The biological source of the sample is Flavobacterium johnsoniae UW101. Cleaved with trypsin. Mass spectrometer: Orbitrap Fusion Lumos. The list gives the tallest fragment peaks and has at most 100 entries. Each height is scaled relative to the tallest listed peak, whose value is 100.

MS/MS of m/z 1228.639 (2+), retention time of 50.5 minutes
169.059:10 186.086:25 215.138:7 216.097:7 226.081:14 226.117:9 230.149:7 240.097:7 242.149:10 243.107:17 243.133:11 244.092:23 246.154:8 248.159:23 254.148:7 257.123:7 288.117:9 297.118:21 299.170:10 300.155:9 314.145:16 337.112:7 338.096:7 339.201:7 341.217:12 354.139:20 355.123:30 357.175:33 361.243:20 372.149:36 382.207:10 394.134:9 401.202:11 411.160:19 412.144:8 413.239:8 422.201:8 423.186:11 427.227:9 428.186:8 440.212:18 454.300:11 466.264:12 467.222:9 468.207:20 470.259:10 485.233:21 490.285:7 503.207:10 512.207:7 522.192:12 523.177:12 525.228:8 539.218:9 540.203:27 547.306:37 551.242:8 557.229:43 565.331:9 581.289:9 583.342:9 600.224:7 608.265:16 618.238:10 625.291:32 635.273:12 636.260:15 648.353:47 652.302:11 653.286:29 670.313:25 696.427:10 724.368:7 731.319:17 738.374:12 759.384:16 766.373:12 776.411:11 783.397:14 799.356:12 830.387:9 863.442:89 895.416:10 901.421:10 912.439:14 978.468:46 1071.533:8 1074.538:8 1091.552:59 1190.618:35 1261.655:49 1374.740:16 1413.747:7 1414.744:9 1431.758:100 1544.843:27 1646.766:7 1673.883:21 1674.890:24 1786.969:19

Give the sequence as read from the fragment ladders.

The precursor at m/z 1228.639 with charge 2+ has a neutral mass of 2455.263 Da.

y ladder as read from the C-terminus, with water plus a proton (19.018) as the base:
y2 248.159: +229.141 = a gap, perhaps K + T
y3 361.243: +113.084 = L/I
y4 490.285: +129.042 = E
y5 547.306: +57.021 = G
y6 648.353: +101.047 = T
y7 776.411: +128.058 = Q
y8 863.442: +87.031 = S
y9 978.468: +115.026 = D
y10 1091.552: +113.084 = L/I
y11 1190.618: +99.066 = V
y12 1261.655: +71.037 = A
y13 1374.740: +113.085 = L/I
y14 1431.758: +57.018 = G
y15 1544.843: +113.085 = L/I
y16 1673.883: +129.040 = E
y17 1786.969: +113.086 = L/I
Step from the last y ion to MH+: 669.30 = an unread stretch

The b ladder begins at 1.007 (a proton) and is read from the N-terminus:
b2 186.086: +185.079 = a gap, perhaps A + N, or G + Q
b3 314.145: +128.059 = Q
b4 428.186: +114.041 = N
b5 557.229: +129.043 = E
b6 670.313: +113.084 = L/I
b7 783.397: +113.084 = L/I
b8 912.439: +129.042 = E

That gives <gap 185.079>QNELLELGLAVLDSQTGEL<gap 229.141>; these steps do not settle the rest. L stands for leucine or isoleucine, which have the same mass.

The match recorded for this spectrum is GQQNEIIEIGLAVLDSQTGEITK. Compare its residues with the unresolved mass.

185.079: GQ, 185.080 by calculation
229.141: TK, 229.143 by calculation
The peptide's calculated mass is 2455.281 Da.

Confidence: secure, 99%
Peak assignments: y2 248.159, y3 361.243, y4 490.285, y5 547.306, y6 648.353, y7 776.411, y8 863.442, y9 978.468, y10 1091.552, y11 1190.618, y12 1261.655, y13 1374.740, y14 1431.758, y15 1544.843, y16 1673.883, y17 1786.969, b2 186.086, b3 314.145, b4 428.186, b5 557.229, b6 670.313, b7 783.397, b8 912.439, y2-H2O 230.149, y7-NH3 759.384, y14-H2O 1413.747, y14-NH3 1414.744, b2-NH3 169.059, b3-NH3 297.118, b4-NH3 411.160, b5-H2O 539.218, b5-NH3 540.203, b6-H2O 652.302, b6-NH3 653.286, b7-NH3 766.373, b8-NH3 895.416, internal IT 215.138, internal SQ 216.097, internal NE-H2O 226.081, internal GLA 242.149, internal QN 243.107, internal EI 243.133, internal NE 244.092, internal QQ 257.123, internal TGE 288.117, internal EIG 300.155, internal GLAV 341.217, internal QNE-H2O 354.139, internal NEI 357.175, internal QNE 372.149, internal TGEI 401.202, internal IEIG 413.239, internal NEII 470.259, internal QNEI 485.233, y16 13C 1674.890